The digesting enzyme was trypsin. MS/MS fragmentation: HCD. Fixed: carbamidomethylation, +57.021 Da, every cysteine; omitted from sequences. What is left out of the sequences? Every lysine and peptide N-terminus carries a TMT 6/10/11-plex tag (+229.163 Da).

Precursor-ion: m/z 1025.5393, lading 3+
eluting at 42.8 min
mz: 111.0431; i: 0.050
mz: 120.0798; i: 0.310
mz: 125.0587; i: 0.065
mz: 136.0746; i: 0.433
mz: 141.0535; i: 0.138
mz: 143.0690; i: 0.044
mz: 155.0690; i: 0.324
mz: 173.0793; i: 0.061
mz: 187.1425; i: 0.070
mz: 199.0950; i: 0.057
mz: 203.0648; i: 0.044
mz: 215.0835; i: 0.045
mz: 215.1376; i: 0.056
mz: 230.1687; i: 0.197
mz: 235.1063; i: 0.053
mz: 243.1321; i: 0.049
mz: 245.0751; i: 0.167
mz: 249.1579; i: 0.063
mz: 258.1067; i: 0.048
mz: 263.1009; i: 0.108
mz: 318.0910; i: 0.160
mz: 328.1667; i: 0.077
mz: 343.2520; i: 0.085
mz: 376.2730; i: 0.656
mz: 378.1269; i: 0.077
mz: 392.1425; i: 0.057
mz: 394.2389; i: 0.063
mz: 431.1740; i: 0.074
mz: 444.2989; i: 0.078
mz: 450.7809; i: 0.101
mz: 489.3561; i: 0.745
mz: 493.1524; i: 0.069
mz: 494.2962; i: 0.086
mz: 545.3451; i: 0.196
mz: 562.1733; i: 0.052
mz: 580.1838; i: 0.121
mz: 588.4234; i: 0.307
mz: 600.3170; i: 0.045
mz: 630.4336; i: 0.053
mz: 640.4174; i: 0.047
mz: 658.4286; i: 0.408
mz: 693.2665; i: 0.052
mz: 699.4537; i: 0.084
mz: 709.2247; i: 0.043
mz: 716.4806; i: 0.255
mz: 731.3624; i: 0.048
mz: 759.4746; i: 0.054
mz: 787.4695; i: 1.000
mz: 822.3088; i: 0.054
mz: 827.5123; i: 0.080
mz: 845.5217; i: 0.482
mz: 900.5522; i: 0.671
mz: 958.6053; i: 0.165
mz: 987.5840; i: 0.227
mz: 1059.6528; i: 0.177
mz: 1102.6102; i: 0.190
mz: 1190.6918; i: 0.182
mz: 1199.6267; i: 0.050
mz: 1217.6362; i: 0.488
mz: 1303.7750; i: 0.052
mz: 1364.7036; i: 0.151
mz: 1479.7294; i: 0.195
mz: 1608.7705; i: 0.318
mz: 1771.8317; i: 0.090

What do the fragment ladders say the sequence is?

The precursor is at m/z 1025.5393, its charge is 3+, and its neutral mass is 3073.596 Da.

y series read C-terminus first; origin at water plus a proton (19.018):
y1 376.2730: +357.2552 = K(+229.16)
y2 489.3561: +113.0831 = L/I
y3 588.4234: +99.0673 = V
y4 716.4806: +128.0572 = Q
y5 845.5217: +129.0411 = E
y6 958.6053: +113.0836 = L/I
y7 1059.6528: +101.0475 = T
y8 1190.6918: +131.0390 = M
y9 1303.7750: +113.0832 = L/I
Subtracting the last y ion from MH+: 1770.83 = residues not identified by this step

We read the b series from the N-terminus, starting from a proton (1.007):
b1 343.2520: +342.2447 = L/I with the terminal +229.16
b2 444.2989: +101.0469 = T
b3 545.3451: +101.0462 = T
b4 658.4286: +113.0835 = L/I
b5 787.4695: +129.0409 = E
b6 900.5522: +113.0827 = L/I
b7 987.5840: +87.0318 = S
b8 1102.6102: +115.0262 = D
b9 1217.6362: +115.0260 = D
b10 1364.7036: +147.0674 = F
b11 1479.7294: +115.0258 = D
b12 1608.7705: +129.0411 = E
b13 1771.8317: +163.0612 = Y

Peptide: LTTIELSDDFDEYIMTIEQVIK | calculated mass: 3073.619 Da. Telling L from I takes more than these masses.

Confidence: 99%
Identified fragments: 120.0798 [F immonium] | 136.0746 [Y immonium] | 187.1425 [internal-TI-28] | 203.0648 [internal-SD] | 215.1376 [internal-TI] | 230.1687 [intact tag] | 235.1063 [internal-DF-28] | 243.1321 [internal-IE] | 245.0751 [internal-DE] | 258.1067 [internal-EQ] | 263.1009 [internal-DF] | 318.0910 [internal-SDD] | 343.2520 [b1] | 376.2730 [y1] | 378.1269 [internal-DDF] | 392.1425 [internal-FDE] | 431.1740 [internal-LSDD] | 444.2989 [b2] | 489.3561 [y2] | 493.1524 [internal-DDFD] | 545.3451 [b3] | 588.4234 [y3] | 630.4336 [a4] | 640.4174 [b4-18] | 658.4286 [b4] | 699.4537 [y4-17] | 716.4806 [y4] | 759.4746 [a5] | 787.4695 [b5] | 827.5123 [y5-18] | 845.5217 [y5] | 900.5522 [b6] | 958.6053 [y6] | 987.5840 [b7] | 1059.6528 [y7] | 1102.6102 [b8] | 1190.6918 [y8] | 1199.6267 [b9-18] | 1217.6362 [b9] | 1303.7750 [y9] | 1364.7036 [b10] | 1479.7294 [b11] | 1608.7705 [b12] | 1771.8317 [b13]